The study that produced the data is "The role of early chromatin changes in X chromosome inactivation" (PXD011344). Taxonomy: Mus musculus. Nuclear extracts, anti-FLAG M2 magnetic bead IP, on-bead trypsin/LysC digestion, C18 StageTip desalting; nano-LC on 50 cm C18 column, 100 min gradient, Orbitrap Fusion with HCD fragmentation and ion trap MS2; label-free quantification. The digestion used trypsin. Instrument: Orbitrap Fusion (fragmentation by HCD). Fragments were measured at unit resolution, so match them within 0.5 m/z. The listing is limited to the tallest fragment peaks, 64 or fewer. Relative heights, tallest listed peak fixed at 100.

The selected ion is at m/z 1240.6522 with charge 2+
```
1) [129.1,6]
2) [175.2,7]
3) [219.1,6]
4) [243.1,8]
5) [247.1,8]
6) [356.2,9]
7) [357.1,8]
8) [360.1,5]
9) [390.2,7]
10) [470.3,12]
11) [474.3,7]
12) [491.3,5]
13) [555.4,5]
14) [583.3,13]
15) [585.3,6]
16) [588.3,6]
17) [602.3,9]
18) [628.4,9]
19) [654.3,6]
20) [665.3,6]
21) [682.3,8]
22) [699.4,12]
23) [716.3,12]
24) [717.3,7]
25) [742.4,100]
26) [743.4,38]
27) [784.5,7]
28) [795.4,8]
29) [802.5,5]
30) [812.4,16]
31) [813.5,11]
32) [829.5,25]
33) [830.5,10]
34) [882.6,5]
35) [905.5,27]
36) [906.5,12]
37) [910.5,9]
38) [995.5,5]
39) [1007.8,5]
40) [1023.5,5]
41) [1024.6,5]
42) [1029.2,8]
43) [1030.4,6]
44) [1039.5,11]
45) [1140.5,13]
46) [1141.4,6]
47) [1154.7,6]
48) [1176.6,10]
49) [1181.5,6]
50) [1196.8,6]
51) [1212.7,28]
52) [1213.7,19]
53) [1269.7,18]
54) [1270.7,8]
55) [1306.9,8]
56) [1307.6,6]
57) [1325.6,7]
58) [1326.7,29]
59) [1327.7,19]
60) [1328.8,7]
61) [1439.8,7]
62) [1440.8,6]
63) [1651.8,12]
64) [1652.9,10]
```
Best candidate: FVLNQNLPDLGGPPLYPGPTGSAR
Estimated confidence: 99%
Elemental formula: C113H174N30O33; Share of listed intensity explained: 69%; Backbone bonds with an ion: 15 of 23; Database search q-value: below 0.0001; Precursor neutral mass: 2479.290 Da; Order taken from the database: F1-V2, N4-Q5, P8-D9, P13-L15, P17-G18, G21-A23
Identified fragments:
| m/z | ion |
|---|---|
| 175.2 | y1 |
| 219.1 | a2 |
| 247.1 | b2 |
| 360.1 | b3 |
| 390.2 | y4 |
| 491.3 | y5 |
| 585.3 | b5-NH3 |
| 588.3 | y6 |
| 602.3 | b5 |
| 628.4 | y7-NH3 |
| 699.4 | b6-NH3 |
| 716.3 | b6 |
| 717.3 | b6 13C |
| 742.4 | y8 |
| 743.4 | y8 13C |
| 812.4 | b7-NH3 |
| 813.5 | b7-NH3 13C |
| 829.5 | b7 |
| 830.5 | b7 13C |
| 905.5 | y9 |
| 906.5 | y9 13C |
| 1023.5 | b9-H2O |
| 1154.7 | b10 |
| 1212.7 | y12 |
| 1213.7 | y12 13C |
| 1269.7 | y13 |
| 1270.7 | y13 13C |
| 1326.7 | y14 |
| 1327.7 | y14 13C |
| 1439.8 | y15 |
| 1440.8 | y15 13C |
| 1651.8 | y17 |
| 1652.9 | y17 13C |